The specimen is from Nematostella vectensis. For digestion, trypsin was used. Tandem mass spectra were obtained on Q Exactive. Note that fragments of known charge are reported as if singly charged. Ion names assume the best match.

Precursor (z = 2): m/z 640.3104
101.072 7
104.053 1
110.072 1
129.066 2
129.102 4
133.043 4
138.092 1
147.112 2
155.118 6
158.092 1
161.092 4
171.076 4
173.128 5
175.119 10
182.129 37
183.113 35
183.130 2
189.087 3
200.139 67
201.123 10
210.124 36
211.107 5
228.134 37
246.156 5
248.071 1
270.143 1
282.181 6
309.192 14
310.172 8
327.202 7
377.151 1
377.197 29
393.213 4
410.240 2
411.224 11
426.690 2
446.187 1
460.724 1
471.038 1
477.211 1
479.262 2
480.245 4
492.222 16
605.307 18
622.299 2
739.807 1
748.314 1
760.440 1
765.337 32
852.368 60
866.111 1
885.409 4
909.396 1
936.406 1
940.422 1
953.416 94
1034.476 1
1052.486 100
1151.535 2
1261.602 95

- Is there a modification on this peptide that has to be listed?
  Yes, the peptide is modified: carbamidomethylation on C6.

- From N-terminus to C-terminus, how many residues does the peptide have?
  Length: 11 residues.

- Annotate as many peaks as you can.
  1052.486 -> y_9 | 953.416 -> y_8 | 200.139 -> a_2 | 852.368 -> y_7 | 228.134 -> b_2 | 210.124 -> b_2-H2O | 183.113 -> int VT-H2O | 765.337 -> y_6 | 377.197 -> y_3 | 605.307 -> y_5 | 492.222 -> y_4 | 309.192 -> b_3-H2O | 411.224 -> b_4-NH3 | 175.119 -> y_1 | 201.123 -> int VT | 310.172 -> b_3-NH3 | 327.202 -> b_3 | 101.072 -> a_1 | 246.156 -> y_2 | 211.107 -> b_2-NH3 | 173.128 -> int VT-CO | 133.043 -> imm. C(cam) | 885.409 -> b_8-H2O | 171.076 -> int TS-H2O | 161.092 -> int TS-CO | 189.087 -> int TS | 410.240 -> b_4-H2O | 426.690 -> y_7²⁺ | 477.211 -> y_8²⁺ | 748.314 -> y_6-NH3 | 248.071 -> int SC[+57.0215] | 158.092 -> y_1-NH3 | 104.053 -> imm. M

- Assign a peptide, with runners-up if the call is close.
  QVVTSC[+57.0215]LDMAR
ID confidence: 0.99
Could also be: n/a

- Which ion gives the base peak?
  Assignment for m/z 1052.486: y_9, i.e. the last 9 residues (VTSCLDMAR), charge 1+.

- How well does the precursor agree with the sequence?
  The theoretical m/z is 640.3103, which gives an error of +0.2 ppm.